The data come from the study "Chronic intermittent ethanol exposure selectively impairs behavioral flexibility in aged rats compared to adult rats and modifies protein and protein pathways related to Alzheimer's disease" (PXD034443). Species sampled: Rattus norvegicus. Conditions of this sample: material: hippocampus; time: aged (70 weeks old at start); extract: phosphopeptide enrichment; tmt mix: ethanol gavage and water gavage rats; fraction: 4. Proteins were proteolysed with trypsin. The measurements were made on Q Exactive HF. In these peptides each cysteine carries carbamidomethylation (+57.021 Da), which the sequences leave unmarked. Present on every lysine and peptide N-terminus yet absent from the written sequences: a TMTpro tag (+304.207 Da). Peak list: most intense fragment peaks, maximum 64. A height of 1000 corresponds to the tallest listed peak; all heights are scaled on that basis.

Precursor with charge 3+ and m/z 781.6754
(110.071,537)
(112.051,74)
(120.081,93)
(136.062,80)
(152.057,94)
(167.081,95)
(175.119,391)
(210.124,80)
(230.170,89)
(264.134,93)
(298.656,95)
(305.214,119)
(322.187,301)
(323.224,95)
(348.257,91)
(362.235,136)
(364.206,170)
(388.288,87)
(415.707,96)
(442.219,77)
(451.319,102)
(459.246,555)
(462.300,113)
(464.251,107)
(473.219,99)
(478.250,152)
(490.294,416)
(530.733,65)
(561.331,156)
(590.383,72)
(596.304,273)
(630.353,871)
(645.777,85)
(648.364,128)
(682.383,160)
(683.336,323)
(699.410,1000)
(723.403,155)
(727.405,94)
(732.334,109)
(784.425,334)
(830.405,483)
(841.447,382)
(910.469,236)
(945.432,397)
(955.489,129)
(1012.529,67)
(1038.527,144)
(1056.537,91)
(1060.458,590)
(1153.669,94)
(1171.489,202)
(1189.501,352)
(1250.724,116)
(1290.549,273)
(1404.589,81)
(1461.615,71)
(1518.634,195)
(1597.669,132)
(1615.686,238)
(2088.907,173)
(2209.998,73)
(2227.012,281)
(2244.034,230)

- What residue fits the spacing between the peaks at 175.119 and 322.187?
  Taking the difference yields 147.068, in agreement with phenylalanine (F), residue mass 147.068.

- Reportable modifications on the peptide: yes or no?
  Reportable modification: yes; phosphorylation on S4.

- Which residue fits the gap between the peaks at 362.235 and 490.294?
  Gap 128.059: glutamine (Q), residue mass 128.059.

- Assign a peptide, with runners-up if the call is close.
  GQAS(ph)PGGNTEDDFSHHFR
Reliability: confident, 99%

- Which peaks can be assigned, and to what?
  110.07 = imm. H | 120.08 = imm. F | 175.12 = y1 | 298.66 = y4++ | 305.21 = whole tag | 322.19 = y2 | 362.24 = b1 | 415.71 = y6++ | 442.22 = y3-NH3 | 459.25 = y3 | 462.30 = a2 | 473.22 = y7++ | 490.29 = b2 | 530.73 = y8++ | 561.33 = b3 | 596.30 = y4 | 630.35 = b4-H3PO4 | 645.78 = y10++ | 683.34 = y5 | 727.41 = b5-H3PO4 | 784.43 = b6-H3PO4 | 830.41 = y6 | 841.45 = b7-H3PO4 | 945.43 = y7 | 955.49 = b8-H3PO4 | 1056.54 = b9-H3PO4 | 1060.46 = y8 | 1171.49 = y9-H2O | 1189.50 = y9 | 1290.55 = y10 | 1404.59 = y11 | 1461.62 = y12 | 1518.63 = y13 | 1597.67 = y14-H2O | 1615.69 = y14

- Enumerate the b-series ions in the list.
  b1, b2 and b3.

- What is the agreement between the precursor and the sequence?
  +0.2 ppm, based on a calculated m/z of 781.6752.

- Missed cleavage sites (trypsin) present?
  It has none.